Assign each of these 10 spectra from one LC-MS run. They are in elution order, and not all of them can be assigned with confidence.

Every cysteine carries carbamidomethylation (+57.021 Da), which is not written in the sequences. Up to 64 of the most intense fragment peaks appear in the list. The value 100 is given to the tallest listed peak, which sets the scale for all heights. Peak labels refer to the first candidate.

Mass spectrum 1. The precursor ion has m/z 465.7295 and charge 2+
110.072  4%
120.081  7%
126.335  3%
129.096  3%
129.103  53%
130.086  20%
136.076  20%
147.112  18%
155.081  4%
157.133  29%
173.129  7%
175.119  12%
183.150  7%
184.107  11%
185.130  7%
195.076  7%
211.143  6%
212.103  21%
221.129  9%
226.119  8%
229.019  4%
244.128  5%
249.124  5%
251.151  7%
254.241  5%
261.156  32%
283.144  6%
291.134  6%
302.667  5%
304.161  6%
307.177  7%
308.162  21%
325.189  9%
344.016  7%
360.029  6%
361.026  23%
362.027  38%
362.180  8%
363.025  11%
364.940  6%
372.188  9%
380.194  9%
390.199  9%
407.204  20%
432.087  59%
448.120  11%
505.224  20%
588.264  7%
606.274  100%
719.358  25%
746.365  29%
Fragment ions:
y1-H2O: 129.10
y1-NH3: 130.09
y1: 147.11
internal PL-CO: 183.15
a2: 184.11
b2-NH3: 195.08
internal PL: 211.14
b2: 212.10
y2-NH3: 244.13
y2: 261.16
b3-H2O: 307.18
b3-NH3: 308.16
b3: 325.19
y3-H2O: 372.19
y3: 390.20
y4: 505.22
y5-H2O: 588.26
y5: 606.27
y6: 719.36
Peptide candidates:
* NPLTDENK, probability 99%
Bonds covered: 6 of 7 | Source protein: N-alpha-acetyltransferase 15, NatA auxiliary subunit (NAA15, Q9BXJ9) | Measured neutral mass: 929.444 Da

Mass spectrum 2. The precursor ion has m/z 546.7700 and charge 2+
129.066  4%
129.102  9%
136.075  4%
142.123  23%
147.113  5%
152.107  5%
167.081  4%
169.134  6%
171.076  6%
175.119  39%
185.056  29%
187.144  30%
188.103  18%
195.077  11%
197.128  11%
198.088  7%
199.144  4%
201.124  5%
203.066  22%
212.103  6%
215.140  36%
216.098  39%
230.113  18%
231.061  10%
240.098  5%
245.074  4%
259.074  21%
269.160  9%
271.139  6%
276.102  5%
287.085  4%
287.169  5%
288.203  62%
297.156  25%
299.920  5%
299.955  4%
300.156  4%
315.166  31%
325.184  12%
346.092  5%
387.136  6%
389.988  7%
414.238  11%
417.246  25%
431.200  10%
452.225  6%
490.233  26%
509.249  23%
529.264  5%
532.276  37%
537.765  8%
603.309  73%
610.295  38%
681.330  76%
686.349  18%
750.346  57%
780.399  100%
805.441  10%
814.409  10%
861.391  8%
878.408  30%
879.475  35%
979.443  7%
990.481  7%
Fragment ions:
y1: 175.12
a2: 187.14
b2-H2O: 197.13
b2: 215.14
y2: 288.20
b3-H2O: 325.18
y3: 417.25
b4: 490.23
y4: 532.28
parent-H2O++: 537.77
y5: 603.31
y6-CH4SO: 686.35
y6: 750.35
y7-CH4SO: 814.41
y7: 878.41
y8: 979.44
Peptide candidates:
* LTQM[Oxidation]ADELR, probability 99%
Bonds covered: 8 of 8 | Source protein: N-alpha-acetyltransferase 10 (NAA10, P41227) | Measured neutral mass: 1091.525 Da

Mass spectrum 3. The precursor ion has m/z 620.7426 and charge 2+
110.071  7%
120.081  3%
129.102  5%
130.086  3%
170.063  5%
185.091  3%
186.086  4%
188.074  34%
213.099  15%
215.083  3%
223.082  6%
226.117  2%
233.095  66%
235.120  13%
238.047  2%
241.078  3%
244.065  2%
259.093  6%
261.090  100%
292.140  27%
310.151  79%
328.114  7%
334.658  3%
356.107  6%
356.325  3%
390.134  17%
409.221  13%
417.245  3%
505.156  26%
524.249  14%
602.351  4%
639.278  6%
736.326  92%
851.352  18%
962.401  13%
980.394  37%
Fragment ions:
imm(H): 110.07
y2: 213.10
a2: 233.10
internal PH: 235.12
internal EE: 259.09
b2: 261.09
y3-H2O: 292.14
y3: 310.15
internal DPD: 328.11
b3: 390.13
y4: 409.22
b4: 505.16
y5: 524.25
y6: 639.28
y7: 736.33
y8: 851.35
y9: 980.39
Peptide candidates:
* MEEDPDDVPHG, probability 99%
Bonds covered: 8 of 10 | Source protein: N-alpha-acetyltransferase 10 (NAA10, P41227) | Measured neutral mass: 1239.471 Da

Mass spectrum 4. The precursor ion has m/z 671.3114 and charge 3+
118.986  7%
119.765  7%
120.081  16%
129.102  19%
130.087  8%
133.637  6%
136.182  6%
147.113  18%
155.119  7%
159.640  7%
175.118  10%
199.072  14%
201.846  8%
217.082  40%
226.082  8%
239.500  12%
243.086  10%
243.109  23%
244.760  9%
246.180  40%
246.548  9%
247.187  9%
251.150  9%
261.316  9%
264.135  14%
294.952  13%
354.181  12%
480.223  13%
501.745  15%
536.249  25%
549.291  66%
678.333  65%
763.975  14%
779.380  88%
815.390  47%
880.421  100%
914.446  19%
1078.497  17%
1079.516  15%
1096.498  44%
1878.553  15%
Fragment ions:
y1-H2O: 129.10
y1-NH3: 130.09
y1: 147.11
a2: 217.08
y2: 246.18
y5: 549.29
y6: 678.33
y7: 779.38
y8: 880.42
y10-H2O: 1078.50
y10: 1096.50
Peptide candidates:
* [Acetyl]-DSKDLSEVSETTESTDVK, probability 90%
Bonds covered: 7 of 17 | Source protein: N-alpha-acetyltransferase 10 (NAA10, P41227) | Measured neutral mass: 2010.912 Da

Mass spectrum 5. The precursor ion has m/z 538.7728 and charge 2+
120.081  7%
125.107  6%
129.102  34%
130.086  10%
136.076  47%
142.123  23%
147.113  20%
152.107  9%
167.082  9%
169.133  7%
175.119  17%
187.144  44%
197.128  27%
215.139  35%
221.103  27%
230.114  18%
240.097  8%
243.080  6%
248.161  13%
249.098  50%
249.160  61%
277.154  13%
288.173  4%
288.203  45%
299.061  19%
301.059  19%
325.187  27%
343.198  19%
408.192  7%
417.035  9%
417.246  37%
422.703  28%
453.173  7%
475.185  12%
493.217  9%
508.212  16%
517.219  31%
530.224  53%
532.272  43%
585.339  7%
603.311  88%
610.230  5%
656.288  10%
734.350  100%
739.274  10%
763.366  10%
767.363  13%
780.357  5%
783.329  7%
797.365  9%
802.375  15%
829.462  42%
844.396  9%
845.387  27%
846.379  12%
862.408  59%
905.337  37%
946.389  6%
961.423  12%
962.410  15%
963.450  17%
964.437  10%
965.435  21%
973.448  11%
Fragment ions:
y1: 175.12
a2: 187.14
b2-H2O: 197.13
b2: 215.14
internal TQ: 230.11
y2: 288.20
b3-H2O: 325.19
b3: 343.20
y3: 417.25
y7-H2O++: 422.70
y4: 532.27
y5: 603.31
y6: 734.35
y7-H2O: 844.40
y7-NH3: 845.39
y7: 862.41
y8: 963.45
Peptide candidates:
* LTQMADELR, probability 99%
Bonds covered: 8 of 8 | Source protein: N-alpha-acetyltransferase 10 (NAA10, P41227) | Measured neutral mass: 1075.531 Da

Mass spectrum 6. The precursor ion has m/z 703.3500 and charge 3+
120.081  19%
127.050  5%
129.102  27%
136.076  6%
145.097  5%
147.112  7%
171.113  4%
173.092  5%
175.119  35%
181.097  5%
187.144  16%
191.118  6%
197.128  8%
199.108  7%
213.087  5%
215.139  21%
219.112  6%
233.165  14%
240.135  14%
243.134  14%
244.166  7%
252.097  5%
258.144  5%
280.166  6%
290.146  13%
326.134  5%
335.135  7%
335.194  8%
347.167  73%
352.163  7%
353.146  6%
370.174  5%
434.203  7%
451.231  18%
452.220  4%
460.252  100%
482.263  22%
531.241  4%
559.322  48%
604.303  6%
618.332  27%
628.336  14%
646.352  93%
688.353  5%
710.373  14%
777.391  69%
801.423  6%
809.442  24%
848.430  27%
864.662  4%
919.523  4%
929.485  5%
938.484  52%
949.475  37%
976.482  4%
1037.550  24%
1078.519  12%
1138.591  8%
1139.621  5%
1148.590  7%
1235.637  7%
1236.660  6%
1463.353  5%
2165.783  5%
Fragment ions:
internal TA-CO: 145.10
internal IG: 171.11
internal TA: 173.09
y1: 175.12
internal EI-CO: 215.14
b2-H2O: 240.14
internal EI: 243.13
b2: 258.14
y5++: 280.17
y2: 290.15
y3: 347.17
y4: 460.25
b4-H2O: 482.26
y5: 559.32
b5: 628.34
y6: 646.35
y7: 777.39
y8: 848.43
y9: 949.48
y10: 1078.52
Peptide candidates:
* EKEIQSSNLETAMSVIGDR with an M+1 precursor, probability 90%
Bonds covered: 12 of 18 | Source protein: Huntingtin-interacting protein K (HYPK, Q9NX55) | Measured neutral mass: 2107.028 Da (M+1 peak)

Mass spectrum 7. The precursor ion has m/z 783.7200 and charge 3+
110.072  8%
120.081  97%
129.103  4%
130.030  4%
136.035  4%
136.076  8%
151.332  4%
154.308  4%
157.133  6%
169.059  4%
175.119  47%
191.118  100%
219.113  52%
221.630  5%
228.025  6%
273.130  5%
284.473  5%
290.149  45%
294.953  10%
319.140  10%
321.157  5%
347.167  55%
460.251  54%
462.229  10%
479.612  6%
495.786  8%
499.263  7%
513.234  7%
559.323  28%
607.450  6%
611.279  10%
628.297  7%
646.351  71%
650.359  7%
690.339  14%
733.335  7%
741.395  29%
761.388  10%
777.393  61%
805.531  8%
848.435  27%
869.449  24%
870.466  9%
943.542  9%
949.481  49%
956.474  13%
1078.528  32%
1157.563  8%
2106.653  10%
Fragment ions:
y1: 175.12
y2: 290.15
y3: 347.17
y4: 460.25
y5: 559.32
b5-H2O: 611.28
y6: 646.35
y7: 777.39
y8: 848.44
y9: 949.48
y10: 1078.53
Peptide candidates:
* [Acetyl]-AEEKEIQSSNLETAMSVIGDR, probability 90%
Bonds covered: 10 of 20 | Source protein: Huntingtin-interacting protein K (HYPK, Q9NX55) | Measured neutral mass: 2348.138 Da

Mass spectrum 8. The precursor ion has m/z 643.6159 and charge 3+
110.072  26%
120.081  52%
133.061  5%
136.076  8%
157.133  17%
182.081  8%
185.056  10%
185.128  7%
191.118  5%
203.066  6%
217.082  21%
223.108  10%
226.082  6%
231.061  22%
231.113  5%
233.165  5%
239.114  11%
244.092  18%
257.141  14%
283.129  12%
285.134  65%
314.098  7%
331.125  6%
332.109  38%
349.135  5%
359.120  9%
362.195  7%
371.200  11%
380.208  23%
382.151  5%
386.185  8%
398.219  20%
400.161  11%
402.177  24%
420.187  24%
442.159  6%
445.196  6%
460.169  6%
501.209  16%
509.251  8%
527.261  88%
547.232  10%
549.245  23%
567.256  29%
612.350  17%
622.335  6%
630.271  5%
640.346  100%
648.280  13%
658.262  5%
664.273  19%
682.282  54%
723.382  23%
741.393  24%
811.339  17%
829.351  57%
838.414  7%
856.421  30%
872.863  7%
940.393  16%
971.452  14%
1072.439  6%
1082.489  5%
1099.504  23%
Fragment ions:
imm(H): 110.07
imm(F): 120.08
imm(Y): 136.08
y1: 182.08
internal DD-CO: 203.07
internal TD: 217.08
internal DD: 231.06
internal HT: 239.11
internal DQ: 244.09
a2: 257.14
y2: 283.13
b2: 285.13
internal TDD-H2O: 314.10
internal TDD: 332.11
internal DDQ: 359.12
b6-H2O++: 362.20
b6++: 371.20
b3-H2O: 380.21
internal FHT: 386.19
b3: 398.22
internal DFH: 400.16
y3-H2O: 402.18
y3: 420.19
internal ITDD: 445.20
internal TDDQ: 460.17
internal DFHT: 501.21
b4-H2O: 509.25
b4: 527.26
internal FDFH: 547.23
y4-H2O: 549.25
y4: 567.26
a5: 612.35
b5-H2O: 622.34
b5: 640.35
y5-H2O: 664.27
y5: 682.28
b6-H2O: 723.38
b6: 741.39
y6-H2O: 811.34
y6: 829.35
b7-H2O: 838.41
b7: 856.42
b8: 971.45
y8: 1072.44
b9: 1099.50
Peptide candidates:
* HFIEITDDQFDFHTY with an M+1 precursor, probability 80%
* HFIEITDDQ[Deamidated]FDFHTY, probability 10%
Source protein: N-alpha-acetyltransferase 15, NatA auxiliary subunit (NAA15, Q9BXJ9) | Measured neutral mass: 1927.826 Da (M+1 peak)

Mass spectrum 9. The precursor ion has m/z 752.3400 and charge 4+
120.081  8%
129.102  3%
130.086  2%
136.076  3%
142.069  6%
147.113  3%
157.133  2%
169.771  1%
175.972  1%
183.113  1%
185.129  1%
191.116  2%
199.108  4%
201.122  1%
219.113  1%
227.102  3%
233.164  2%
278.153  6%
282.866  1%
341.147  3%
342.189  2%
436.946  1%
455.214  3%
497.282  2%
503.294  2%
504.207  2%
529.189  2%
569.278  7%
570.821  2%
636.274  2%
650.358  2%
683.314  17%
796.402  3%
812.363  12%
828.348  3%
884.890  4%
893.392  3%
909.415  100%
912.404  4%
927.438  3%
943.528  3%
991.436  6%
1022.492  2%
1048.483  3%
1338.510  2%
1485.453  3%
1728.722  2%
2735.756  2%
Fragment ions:
y1-H2O: 129.10
y1-NH3: 130.09
imm(Y): 136.08
y1: 147.11
internal PE-CO: 199.11
b4-NH3++: 219.11
internal PE: 227.10
y2: 278.15
internal PEN: 341.15
y7++: 455.21
internal PENY: 504.21
b5: 569.28
y5: 683.31
y6: 812.36
y7: 909.42
b8: 927.44
y8: 1022.49
Peptide candidates:
* ARPEDLMNMQHCN[Deamidated]LLCLPENYQMK, probability 50%
* ARPEDLMNMQ[Deamidated]HCNLLCLPENYQMK, probability 30%
* ARPEDLMNMQHCNLLCLPENYQMK with an M+1 precursor, probability 5%
Source protein: N-alpha-acetyltransferase 10 (NAA10, P41227) | Measured neutral mass: 3005.331 Da

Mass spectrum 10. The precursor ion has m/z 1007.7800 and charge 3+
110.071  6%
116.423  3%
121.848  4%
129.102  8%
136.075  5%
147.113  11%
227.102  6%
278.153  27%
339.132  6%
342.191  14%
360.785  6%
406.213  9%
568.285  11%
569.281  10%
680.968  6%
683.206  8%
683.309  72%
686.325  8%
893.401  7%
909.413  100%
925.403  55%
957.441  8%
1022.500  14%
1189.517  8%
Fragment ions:
imm(H): 110.07
y1-H2O: 129.10
imm(Y): 136.08
y1: 147.11
internal PE: 227.10
y2: 278.15
y3: 406.21
y4: 569.28
y5: 683.31
y7: 909.41
y8: 1022.50
Peptide candidates:
* ARPEDLM[Oxidation]NMQHCNLLCLPENYQMK, probability 50%
* ARPEDLMNM[Oxidation]QHCNLLCLPENYQMK, probability 40%
Source protein: N-alpha-acetyltransferase 10 (NAA10, P41227) | Measured neutral mass: 3020.318 Da

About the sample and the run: Biological source: Homo sapiens. Fragmentation type: HCD.